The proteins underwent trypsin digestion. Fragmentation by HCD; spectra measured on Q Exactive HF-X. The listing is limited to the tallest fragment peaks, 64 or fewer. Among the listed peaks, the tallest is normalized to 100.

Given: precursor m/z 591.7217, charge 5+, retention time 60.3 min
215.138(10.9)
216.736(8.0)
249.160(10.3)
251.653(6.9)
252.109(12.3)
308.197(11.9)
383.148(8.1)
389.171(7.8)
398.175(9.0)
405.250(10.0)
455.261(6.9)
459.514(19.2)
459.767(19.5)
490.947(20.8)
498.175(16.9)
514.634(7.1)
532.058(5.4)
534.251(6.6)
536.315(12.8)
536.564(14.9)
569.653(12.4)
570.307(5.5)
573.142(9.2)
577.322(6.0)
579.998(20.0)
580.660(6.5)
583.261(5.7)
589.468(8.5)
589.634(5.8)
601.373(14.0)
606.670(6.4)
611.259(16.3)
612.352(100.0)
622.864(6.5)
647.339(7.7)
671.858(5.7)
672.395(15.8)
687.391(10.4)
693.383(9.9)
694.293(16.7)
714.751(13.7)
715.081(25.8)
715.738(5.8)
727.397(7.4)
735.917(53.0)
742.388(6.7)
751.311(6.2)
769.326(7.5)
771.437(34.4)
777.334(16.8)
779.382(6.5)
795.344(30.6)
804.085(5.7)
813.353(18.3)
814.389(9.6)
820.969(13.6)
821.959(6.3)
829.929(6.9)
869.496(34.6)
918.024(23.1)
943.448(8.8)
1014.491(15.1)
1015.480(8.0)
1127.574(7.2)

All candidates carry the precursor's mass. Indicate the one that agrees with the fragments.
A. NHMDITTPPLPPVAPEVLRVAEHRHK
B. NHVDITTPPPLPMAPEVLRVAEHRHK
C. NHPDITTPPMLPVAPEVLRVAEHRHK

Answer: A, NHMDITTPPLPPVAPEVLRVAEHRHK.

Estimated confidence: almost certain
Peak labels: internal IT 215.14; b2 252.11; internal PPL 308.20; b3 383.15; b7-H2O²⁺ 398.18; internal PPLP 405.25; y12³⁺ 490.95; b4 498.18; y15³⁺ 580.00; a5 583.26; internal PPLPPV 601.37; b5 611.26; y16³⁺ 612.35; y10²⁺ 622.86; y11²⁺ 687.39; b6-H2O 694.29; y19³⁺ 714.75; y19³⁺ isotope 715.08; y12-NH3²⁺ 727.40; y12²⁺ 735.92; y13²⁺ 771.44; b7-H2O 795.34; b7 813.35; y14²⁺ 820.97; y15²⁺ 869.50; y16²⁺ 918.02